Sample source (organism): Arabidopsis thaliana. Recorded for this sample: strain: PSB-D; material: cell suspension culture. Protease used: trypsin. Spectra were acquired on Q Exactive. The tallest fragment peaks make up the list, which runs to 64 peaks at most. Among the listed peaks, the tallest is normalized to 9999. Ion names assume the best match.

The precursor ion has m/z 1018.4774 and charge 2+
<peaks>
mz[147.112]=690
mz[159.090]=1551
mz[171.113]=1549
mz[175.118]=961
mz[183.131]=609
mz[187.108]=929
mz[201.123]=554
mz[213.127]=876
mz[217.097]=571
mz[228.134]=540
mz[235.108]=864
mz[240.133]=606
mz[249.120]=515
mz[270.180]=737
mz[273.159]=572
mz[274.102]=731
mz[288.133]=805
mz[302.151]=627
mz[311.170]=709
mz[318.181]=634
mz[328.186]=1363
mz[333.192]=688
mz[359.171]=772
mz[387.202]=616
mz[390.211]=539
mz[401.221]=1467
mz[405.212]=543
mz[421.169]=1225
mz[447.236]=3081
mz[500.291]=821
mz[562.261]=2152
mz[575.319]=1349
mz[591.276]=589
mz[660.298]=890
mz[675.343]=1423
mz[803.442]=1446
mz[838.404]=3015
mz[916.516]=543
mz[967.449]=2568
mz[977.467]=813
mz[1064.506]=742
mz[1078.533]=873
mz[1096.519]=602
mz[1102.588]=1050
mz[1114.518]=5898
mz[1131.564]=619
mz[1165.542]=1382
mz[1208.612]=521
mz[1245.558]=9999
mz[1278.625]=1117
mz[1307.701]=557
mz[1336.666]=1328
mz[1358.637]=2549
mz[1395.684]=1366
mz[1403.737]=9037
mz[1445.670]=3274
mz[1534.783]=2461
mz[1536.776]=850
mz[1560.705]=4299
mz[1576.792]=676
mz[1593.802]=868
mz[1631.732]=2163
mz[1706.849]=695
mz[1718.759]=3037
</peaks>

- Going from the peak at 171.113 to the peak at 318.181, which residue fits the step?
  The peaks are 147.068 apart, matching phenylalanine (F) with residue mass 147.068.

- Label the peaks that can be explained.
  {"147.112": "y(1) +K", "333.192": "y(2) +W", "390.211": "y(3) +G", "447.236": "y(4) +G", "562.261": "y(5) +D", "675.343": "y(6) +L", "838.404": "y(7) +Y", "967.449": "y(8) +E", "1114.518": "y(9) +F", "1245.558": "y(10) +M", "1358.637": "y(11) +I", "1445.670": "y(12) +S", "1560.705": "y(13) +D", "1631.732": "y(14) +A", "1718.759": "y(15) +S", "171.113": "b(2) +VA", "318.181": "b(3) +F", "405.212": "b(4) +S", "591.276": "b(6) +AD", "1096.519": "y(9)-18", "387.202": "b(4)-18", "660.298": "b(7)-18", "201.123": "internal SI", "217.097": "internal FS-18", "235.108": "internal FS", "274.102": "internal SAD", "421.169": "internal FSAD", "159.090": "immonium W"}

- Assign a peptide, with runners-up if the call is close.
  VAFSADSIMFEYLDGGWK [secure, 99%]
Looks chimeric with: VGLMVMPGFWIGGSVIQSR, charge 2, m/z 1017.54; its peaks: y(1) 175.118, b(3) 270.180, b(4) 401.221, b(5) 500.291, y(9) 916.516, y(13) 1403.737, y(14) 1534.783